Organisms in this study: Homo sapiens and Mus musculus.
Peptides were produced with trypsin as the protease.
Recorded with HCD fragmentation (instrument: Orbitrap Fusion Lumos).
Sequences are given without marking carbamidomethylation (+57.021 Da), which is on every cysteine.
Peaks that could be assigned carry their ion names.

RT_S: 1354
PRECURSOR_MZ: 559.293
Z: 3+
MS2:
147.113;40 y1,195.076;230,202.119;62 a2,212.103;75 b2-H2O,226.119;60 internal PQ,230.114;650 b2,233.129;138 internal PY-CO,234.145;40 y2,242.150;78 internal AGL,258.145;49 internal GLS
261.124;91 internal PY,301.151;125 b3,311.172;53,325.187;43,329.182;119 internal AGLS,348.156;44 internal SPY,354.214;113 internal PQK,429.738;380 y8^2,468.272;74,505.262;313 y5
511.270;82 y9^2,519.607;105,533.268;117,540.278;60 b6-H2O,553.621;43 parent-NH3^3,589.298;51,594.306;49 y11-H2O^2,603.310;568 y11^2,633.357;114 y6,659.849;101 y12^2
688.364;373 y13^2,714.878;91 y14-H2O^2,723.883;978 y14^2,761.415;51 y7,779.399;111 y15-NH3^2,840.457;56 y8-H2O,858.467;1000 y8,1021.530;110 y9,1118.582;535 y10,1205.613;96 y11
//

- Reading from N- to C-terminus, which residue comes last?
  K, lysine.

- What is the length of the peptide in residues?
  16 amino acid residues.

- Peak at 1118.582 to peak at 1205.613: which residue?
  Between the peaks lies a gap of 87.031, matching serine (S), for which the residue mass is 87.032.

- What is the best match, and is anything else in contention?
  TQAGLSPYPQKPSSSK, probability 99%